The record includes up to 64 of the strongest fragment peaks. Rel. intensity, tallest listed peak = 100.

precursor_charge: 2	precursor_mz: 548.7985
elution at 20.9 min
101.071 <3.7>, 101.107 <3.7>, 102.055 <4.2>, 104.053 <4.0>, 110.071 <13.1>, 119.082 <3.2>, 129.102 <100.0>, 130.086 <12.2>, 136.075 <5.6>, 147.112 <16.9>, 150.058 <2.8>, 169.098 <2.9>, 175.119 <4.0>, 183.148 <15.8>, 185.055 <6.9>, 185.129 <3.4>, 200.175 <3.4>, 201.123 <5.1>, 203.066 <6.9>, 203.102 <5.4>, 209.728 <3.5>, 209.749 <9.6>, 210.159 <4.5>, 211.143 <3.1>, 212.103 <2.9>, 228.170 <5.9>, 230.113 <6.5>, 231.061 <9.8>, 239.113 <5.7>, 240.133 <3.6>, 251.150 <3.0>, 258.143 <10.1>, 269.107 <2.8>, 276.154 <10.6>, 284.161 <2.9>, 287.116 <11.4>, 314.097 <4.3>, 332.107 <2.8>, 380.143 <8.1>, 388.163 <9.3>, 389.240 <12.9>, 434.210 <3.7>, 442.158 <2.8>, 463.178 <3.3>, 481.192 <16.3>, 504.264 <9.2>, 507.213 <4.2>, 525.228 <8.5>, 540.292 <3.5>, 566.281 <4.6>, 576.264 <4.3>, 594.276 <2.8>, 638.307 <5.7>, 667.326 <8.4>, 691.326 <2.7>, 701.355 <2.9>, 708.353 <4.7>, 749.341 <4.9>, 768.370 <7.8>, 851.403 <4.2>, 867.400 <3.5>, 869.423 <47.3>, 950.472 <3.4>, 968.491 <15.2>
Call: KVTTYDIEK (0.99)
Formula: C49H81N11O17; Calculated monoisotopic mass: 1095.5812 Da; Matched intensity: 60%; Backbone bonds with an ion: 8 of 8; Residues the ladder does not order: none
Peak assignments:
101.107 → a(1)+
102.055 → immonium E
129.102 → y(1)-H2O+
130.086 → y(1)-NH3+
136.075 → immonium Y
147.112 → y(1)+
200.175 → a(2)+
210.159 → b(2)-H2O+
211.143 → b(2)-NH3+
228.170 → b(2)+
258.143 → y(2)-H2O+
276.154 → y(2)+
380.143 → int(TYD)
389.240 → y(3)+
481.192 → int(TTYD)
504.264 → y(4)+
667.326 → y(5)+
691.326 → b(6)-NH3+
708.353 → b(6)+
768.370 → y(6)+
851.403 → y(7)-H2O+
869.423 → y(7)+
950.472 → b(8)+
968.491 → y(8)+

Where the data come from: Digestion of the proteins employed trypsin. The instrument used was Q Exactive HF.